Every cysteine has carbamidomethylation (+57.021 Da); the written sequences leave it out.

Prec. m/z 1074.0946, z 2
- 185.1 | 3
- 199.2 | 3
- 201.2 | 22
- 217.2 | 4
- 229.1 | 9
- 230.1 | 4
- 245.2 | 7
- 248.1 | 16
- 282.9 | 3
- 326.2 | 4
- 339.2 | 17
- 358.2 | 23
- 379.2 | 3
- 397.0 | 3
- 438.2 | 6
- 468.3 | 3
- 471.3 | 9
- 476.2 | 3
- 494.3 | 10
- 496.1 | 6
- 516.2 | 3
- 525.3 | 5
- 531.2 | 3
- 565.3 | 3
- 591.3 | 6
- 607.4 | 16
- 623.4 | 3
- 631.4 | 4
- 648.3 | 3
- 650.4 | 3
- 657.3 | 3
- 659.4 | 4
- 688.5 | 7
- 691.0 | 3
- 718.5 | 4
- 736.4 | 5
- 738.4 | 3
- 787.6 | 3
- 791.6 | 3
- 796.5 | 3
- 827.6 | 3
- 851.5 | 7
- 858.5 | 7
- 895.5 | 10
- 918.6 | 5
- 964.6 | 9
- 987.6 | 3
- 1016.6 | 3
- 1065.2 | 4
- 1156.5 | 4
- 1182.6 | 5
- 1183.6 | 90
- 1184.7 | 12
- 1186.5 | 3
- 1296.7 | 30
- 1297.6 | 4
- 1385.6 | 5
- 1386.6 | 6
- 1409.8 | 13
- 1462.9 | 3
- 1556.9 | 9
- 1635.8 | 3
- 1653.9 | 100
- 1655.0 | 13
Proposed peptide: DLEK(+8)PFLLPVEAVYSVPGR(+10), 99%
PTMs: a heavy SILAC label on K4 and a heavy SILAC label on R19 | Formula: C88[13C]12H157N17[15N]6O28 | Monoisotopic mass: 2146.1793 Da | Backbone bonds with an ion: 15 of 18 | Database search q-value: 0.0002 | Source protein: Elongation factor Tu, mitochondrial (TUFM, P49411) | Stretches of unproven order: P9-V10, A12-V13, P17-G18
Annotation: y1 at 185.1, a2 at 201.2, b2 at 229.1, y3 at 339.2, b3 at 358.2, y4 at 438.2, b4-H2O at 476.2, b4 at 494.3, y5 at 525.3, b5 at 591.3, y6 at 688.5, b6 at 738.4, y15 2+ at 827.6, b7 at 851.5, y8 at 858.5, y16 2+ at 895.5, b8 at 964.6, y9 at 987.6, y18 2+ at 1016.6, p-H2O 2+ at 1065.2, y11 at 1183.6, y11 13C at 1184.7, y12 at 1296.7, y12 13C at 1297.6, y13 at 1409.8, y14 at 1556.9, y15-H2O at 1635.8, y15 at 1653.9, y15 13C at 1655.0

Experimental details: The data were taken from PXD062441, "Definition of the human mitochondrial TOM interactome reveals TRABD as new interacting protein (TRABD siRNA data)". Species sampled: Homo sapiens. The sample: strain: HEK293 Flp-In T-REx; material: whole cell lysate; medium: SILAC DMEM high glucose with 10% dialyzed FBS; time: 72 h after siRNA transfection; silac mix: TRABD siRNA versus non-targeting siRNA. Digestion: trypsin. Precursors were fragmented using HCD; instrument: Orbitrap Ascend. Fragments were measured at unit resolution, so match them within 0.5 m/z.